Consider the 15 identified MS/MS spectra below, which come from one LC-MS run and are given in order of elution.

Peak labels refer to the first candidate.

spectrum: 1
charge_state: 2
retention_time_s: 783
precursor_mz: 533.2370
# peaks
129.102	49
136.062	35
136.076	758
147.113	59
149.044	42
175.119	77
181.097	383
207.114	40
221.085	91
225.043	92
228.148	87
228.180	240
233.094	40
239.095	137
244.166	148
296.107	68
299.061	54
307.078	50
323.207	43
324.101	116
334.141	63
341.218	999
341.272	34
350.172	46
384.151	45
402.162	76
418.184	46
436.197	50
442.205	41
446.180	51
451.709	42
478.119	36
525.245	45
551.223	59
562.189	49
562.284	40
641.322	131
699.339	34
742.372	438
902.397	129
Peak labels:
147.113  y1
244.166  y2
341.218  y3
641.322  y6
742.372  y7
902.397  y8
451.709  y8 2+
324.101  b2
129.102  y1-H2O
323.207  y3-H2O
296.107  a2
402.162  int TGQD
136.076  imm Y
Peptide: YC(+57.02)TGQDPPK
Match confidence: 0.99

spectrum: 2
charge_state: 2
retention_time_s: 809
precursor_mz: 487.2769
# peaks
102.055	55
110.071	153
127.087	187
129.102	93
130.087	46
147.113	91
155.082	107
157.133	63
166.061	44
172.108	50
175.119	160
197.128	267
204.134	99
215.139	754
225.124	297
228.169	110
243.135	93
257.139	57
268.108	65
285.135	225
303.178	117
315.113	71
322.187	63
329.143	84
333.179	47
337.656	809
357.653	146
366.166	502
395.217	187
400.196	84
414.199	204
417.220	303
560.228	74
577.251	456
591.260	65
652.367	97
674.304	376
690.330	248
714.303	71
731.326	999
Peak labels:
147.113  y1
652.367  y6
395.217  y7 2+
322.187  b3
129.102  y1-H2O
130.087  y1-NH3
157.133  a2
110.071  imm H
Peptide: ALHYVAATK
Match confidence: 0.90
Another precursor seems to contribute: ELGPC(+57.02)NQR [z=2] - y1 175.119, b2 243.135, y2 303.178, y3 417.220, y4 577.251, y5 674.304, y6 731.326

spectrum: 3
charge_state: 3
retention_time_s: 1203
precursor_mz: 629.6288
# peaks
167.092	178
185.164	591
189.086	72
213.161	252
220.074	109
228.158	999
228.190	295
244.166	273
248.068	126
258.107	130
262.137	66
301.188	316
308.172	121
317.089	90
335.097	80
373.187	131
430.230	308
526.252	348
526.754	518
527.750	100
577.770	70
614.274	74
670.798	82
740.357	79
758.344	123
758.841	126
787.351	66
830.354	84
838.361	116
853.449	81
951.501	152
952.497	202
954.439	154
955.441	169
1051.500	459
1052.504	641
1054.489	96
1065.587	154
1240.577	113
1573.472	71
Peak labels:
262.137  y2
954.439  y8
1051.500  y9
526.252  y9 2+
213.161  b2
373.187  b3
185.164  a2
955.441  y8 M+1
Peptide: VLC(+57.02)SSTSTPPAHLNC(+57.02)DK
Match confidence: 0.90

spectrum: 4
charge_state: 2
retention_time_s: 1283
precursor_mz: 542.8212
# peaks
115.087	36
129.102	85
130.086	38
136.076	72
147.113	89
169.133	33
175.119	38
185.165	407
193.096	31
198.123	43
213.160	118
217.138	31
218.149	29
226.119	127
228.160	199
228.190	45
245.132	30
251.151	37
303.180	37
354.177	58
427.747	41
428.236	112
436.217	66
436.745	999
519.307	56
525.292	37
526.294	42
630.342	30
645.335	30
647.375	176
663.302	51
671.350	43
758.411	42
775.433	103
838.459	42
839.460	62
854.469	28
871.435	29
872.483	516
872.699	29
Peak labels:
147.113  y1
218.149  y2
519.307  y5
647.375  y6
775.433  y7
872.483  y8
436.745  y8 2+
213.160  b2
129.102  y1-H2O
130.086  y1-NH3
251.151  y5-H2O 2+
630.342  y6-NH3
758.411  y7-NH3
854.469  y8-H2O
428.236  y8-NH3 2+
185.165  a2
198.123  int PQ-CO
226.119  int PQ
354.177  int PQQ
Peptide: VLPQQSLTAK
Match confidence: 0.99

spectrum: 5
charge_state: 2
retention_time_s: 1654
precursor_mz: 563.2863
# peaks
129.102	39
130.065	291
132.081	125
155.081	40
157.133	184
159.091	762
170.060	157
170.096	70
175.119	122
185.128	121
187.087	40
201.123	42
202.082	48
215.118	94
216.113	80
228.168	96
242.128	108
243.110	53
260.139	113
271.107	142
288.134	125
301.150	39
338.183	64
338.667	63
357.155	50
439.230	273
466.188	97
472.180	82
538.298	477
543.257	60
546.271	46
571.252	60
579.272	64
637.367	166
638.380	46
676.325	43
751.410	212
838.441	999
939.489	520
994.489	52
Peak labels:
175.119  y1
338.183  y2
439.230  y3
538.298  y4
637.367  y5
751.410  y6
838.441  y7
939.489  y8
288.134  b2
357.155  b3-H2O
472.180  b4-NH3
571.252  b5-NH3
260.139  a2
201.123  int VT
202.082  int SN
301.150  int SNV
159.091  imm W
Peptide: WTSNVVTYR
Match confidence: 0.99

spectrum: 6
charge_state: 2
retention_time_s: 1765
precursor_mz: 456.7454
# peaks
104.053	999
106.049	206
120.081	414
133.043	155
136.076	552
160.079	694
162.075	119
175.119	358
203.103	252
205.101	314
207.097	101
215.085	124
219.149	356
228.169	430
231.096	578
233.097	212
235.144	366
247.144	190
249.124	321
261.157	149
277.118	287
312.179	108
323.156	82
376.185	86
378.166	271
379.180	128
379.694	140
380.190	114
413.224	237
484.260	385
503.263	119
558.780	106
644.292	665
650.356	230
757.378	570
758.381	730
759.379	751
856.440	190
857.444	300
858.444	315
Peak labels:
261.157  y2
650.356  y5
235.144  a2
120.081  imm F
136.076  imm Y
Peptide: YVELFNK
Match confidence: 0.90
Another precursor seems to contribute: MTEFVLC(+57.02)ATHR [z=3] - y1 175.119, b2 233.097, y2 312.179, y3 413.224, y4 484.260, y5 644.292, y6 757.378, y7 856.440

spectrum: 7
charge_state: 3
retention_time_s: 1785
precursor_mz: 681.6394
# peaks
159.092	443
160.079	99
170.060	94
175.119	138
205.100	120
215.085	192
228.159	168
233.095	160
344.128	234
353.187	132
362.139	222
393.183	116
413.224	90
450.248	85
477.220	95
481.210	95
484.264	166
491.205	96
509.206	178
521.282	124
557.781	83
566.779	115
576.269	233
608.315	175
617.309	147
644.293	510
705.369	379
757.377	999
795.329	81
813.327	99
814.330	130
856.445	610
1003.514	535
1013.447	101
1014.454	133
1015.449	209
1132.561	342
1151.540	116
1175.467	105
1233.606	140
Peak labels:
175.119  y1
450.248  y4
521.282  y5
608.315  y6
705.369  y7
353.187  y7 2+
795.329  b6
491.205  b7 2+
159.092  imm W
Peptide: GNWHHYWENNPSAGAFR
Match confidence: 0.90

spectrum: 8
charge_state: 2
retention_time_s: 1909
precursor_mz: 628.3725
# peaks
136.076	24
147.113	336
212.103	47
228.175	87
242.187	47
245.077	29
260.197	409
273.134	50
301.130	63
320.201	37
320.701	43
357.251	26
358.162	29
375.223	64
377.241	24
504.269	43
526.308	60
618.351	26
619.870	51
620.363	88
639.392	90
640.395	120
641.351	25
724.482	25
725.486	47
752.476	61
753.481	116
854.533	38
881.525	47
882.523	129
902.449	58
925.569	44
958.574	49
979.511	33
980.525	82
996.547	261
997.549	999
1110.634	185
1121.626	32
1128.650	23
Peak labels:
147.113  y1
260.197  y2
375.223  y3
504.269  y4
526.308  b4
639.392  b5
320.201  b5 2+
752.476  b6
881.525  b7
996.547  b8
242.187  y2-H2O
979.511  b8-NH3
724.482  a6
358.162  int IED
Peptide: RLQQLIEDLK
Match confidence: 0.99

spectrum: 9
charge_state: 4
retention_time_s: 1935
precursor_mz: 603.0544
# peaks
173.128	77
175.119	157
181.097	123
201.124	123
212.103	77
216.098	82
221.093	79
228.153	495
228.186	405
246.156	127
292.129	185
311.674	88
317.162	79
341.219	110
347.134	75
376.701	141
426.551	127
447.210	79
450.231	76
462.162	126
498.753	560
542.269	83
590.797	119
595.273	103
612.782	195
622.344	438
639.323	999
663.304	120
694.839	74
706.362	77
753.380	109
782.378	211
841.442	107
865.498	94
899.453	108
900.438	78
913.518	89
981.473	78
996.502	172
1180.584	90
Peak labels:
175.119  y1
899.453  y8
450.231  y8 2+
996.502  y9
498.753  y9 2+
542.269  y10 2+
1180.584  y11
590.797  y11 2+
639.323  y12 2+
426.551  y12 3+
841.442  b8
694.839  y13-NH3 2+
753.380  b7-NH3
216.098  int QS
292.129  int YQ
Peptide: IQGQELTAYQPPSPPAQSGFHR
Match confidence: 0.90

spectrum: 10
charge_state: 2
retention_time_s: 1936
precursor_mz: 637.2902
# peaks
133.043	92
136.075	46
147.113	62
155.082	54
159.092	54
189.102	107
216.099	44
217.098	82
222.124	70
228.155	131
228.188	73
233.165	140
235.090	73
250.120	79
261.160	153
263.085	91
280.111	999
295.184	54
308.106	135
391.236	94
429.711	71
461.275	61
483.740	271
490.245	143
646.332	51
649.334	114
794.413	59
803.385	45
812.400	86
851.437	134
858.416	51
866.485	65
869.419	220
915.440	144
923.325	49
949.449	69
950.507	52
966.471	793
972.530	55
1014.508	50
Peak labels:
147.113  y1
461.275  y4
649.334  y6
812.400  y7
869.419  y8
966.471  y9
483.740  y9 2+
308.106  b2
949.449  y9-NH3
133.043  a1
280.111  a2
155.082  int PG
136.075  imm Y
Peptide: C(+57.02)FPGYGMNSLK
Match confidence: 0.99

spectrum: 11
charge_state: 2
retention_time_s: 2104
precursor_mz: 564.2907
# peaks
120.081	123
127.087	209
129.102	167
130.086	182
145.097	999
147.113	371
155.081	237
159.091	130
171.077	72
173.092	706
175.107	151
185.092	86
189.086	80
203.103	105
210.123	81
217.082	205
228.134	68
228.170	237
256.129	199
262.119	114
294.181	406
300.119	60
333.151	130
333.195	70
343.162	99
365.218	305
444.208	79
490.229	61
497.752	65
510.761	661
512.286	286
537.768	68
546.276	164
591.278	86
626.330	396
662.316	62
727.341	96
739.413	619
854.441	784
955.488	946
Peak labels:
147.113  y1
294.181  y2
365.218  y3
512.286  y4
626.330  y5
739.413  y6
854.441  y7
955.488  y8
173.092  b2
129.102  y1-H2O
130.086  y1-NH3
155.081  b2-H2O
256.129  b3-H2O
145.097  a2
175.107  int TT-CO
185.092  int TT-H2O
189.086  int TD-CO
203.103  int TT
217.082  int TD
228.134  int LN
262.119  int NF
343.162  int DLN
444.208  int TDLN
490.229  int DLNF
120.081  imm F
Peptide: ATTDLNFAFK
Match confidence: 0.99

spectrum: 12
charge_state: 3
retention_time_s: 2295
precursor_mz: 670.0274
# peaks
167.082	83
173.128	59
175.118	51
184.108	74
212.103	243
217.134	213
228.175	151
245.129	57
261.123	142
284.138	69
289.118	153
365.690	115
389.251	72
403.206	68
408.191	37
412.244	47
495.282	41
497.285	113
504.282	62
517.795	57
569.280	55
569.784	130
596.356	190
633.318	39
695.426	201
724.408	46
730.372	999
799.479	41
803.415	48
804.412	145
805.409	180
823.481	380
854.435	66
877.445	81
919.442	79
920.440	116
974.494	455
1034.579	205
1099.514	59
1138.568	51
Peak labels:
175.118  y1
389.251  y3
504.282  y4
633.318  y5
730.372  y6
365.690  y6 2+
877.445  y7
974.494  y8
497.285  b4
596.356  b5
695.426  b6
823.481  b7
412.244  b7 2+
1034.579  b9
517.795  b9 2+
184.108  int PN-CO
212.103  int PN
217.134  int PF-CO
245.129  int PF
Peptide: VFLHVVQPNPFPEDTLR
Match confidence: 0.99

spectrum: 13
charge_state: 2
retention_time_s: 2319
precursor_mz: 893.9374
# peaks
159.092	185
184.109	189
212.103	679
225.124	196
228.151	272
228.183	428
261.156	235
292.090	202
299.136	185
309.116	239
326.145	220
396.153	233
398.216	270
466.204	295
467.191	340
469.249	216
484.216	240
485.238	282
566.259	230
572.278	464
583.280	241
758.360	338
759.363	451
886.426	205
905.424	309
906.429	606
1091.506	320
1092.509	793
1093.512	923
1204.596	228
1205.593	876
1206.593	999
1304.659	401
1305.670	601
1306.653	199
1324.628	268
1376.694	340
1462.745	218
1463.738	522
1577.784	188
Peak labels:
261.156  y2
398.216  y3
572.278  y5
758.360  y6
905.424  y7
1091.506  y8
1204.596  y9
212.103  b2
326.145  b3
484.216  b5
583.280  b6
309.116  b3-NH3
396.153  b4-NH3
466.204  b5-H2O
467.191  b5-NH3
566.259  b6-NH3
184.109  a2
299.136  int PNS
159.092  imm W
Peptide: NPNSAVLWFWSSHNK
Match confidence: 0.99

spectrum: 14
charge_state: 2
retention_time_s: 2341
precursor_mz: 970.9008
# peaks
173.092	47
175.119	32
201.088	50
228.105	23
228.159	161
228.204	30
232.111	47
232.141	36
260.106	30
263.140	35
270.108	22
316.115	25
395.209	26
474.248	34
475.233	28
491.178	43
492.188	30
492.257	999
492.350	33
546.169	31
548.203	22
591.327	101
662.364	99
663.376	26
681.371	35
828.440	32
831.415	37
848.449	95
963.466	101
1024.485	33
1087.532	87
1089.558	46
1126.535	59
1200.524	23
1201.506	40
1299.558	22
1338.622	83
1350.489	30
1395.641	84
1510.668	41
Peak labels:
175.119  y1
232.141  y2
395.209  y3
492.257  y4
591.327  y5
662.364  y6
848.449  y7
963.466  y8
1126.535  y9
1338.622  y11
1395.641  y12
1510.668  y13
201.088  b2
316.115  b3
546.169  b5
1350.489  b12
474.248  y4-H2O
475.233  y4-NH3
831.415  y7-NH3
173.092  a2
270.108  int DGP
491.178  int PDYD
Peptide: AEDDDGPDYDWAVPYGR
Match confidence: 0.99

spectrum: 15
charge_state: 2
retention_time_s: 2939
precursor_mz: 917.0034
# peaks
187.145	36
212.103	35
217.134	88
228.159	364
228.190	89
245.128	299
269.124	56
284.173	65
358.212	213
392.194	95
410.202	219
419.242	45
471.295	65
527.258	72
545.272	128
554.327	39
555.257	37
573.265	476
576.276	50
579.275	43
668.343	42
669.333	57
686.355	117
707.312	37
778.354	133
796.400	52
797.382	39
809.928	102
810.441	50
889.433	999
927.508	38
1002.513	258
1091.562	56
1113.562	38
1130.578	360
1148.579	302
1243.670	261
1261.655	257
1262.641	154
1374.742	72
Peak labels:
284.173  y2
576.276  y4
707.312  y5
778.354  y6
1091.562  y9
1148.579  y10
1261.655  y11
1374.742  y12
809.928  y14 2+
1130.578  y10-H2O
1243.670  y11-H2O
554.327  b5-H2O
187.145  a2
358.212  int PFI
471.295  int PFIL
Peptide: LTPFILGSLIAMYEHK
Match confidence: 0.99

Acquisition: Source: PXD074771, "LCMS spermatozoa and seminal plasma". Taxonomy: Equus caballus. Ejaculates separated into seminal plasma and sperm pellet; proteins digested and analysed by Vanquish nanoLC with Orbitrap Exploris 240 in DDA mode; Sequest HT search against horse UniProt proteome, 1% FDR. The sample: material: spermatozoa (semen pellet). Digestion: trypsin. Fragmentation mode: HCD.